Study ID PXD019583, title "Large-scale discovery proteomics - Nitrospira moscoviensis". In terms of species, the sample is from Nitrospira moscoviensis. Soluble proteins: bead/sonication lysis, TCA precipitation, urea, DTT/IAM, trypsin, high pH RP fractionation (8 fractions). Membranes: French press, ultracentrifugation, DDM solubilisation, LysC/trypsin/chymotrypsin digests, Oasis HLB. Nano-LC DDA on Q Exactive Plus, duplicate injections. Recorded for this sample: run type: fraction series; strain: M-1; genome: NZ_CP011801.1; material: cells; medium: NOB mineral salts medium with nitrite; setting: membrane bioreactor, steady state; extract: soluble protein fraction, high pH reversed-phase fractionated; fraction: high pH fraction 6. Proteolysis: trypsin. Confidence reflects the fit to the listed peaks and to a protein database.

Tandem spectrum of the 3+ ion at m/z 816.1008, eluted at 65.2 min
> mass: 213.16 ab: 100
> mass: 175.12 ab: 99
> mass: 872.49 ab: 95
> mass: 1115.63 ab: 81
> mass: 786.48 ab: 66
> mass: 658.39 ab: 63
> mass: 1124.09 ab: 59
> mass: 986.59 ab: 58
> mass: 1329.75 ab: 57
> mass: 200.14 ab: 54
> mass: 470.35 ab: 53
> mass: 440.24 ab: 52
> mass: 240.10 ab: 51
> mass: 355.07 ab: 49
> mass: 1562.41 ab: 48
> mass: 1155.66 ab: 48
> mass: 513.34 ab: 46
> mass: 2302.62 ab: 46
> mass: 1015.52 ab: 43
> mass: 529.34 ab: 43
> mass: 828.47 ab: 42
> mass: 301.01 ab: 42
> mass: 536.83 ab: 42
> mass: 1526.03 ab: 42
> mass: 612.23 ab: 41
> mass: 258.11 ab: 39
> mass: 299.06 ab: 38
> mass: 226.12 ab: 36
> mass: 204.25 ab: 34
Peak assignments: y1 (175.12), y4 (529.34), y5 (658.39), y6 (786.48), y8 (986.59), y9 (1115.63), y11 (1329.75), y19++ (1124.09), b2 (200.14)
Top candidate: AKESDHALHQTLESLKEQILR
Est. probability: 0.90
PTMs: none; Mass error: -6.9 ppm; Protein match: Chromosomal replication initiator protein DnaA (dnaA, A0A0K2G696); Protein positions: 426-446; Observed mass: 2445.281 Da; Residues the ladder does not order: A1-K2, E3-Q10, T11-L12, S14-L15, Q18-L20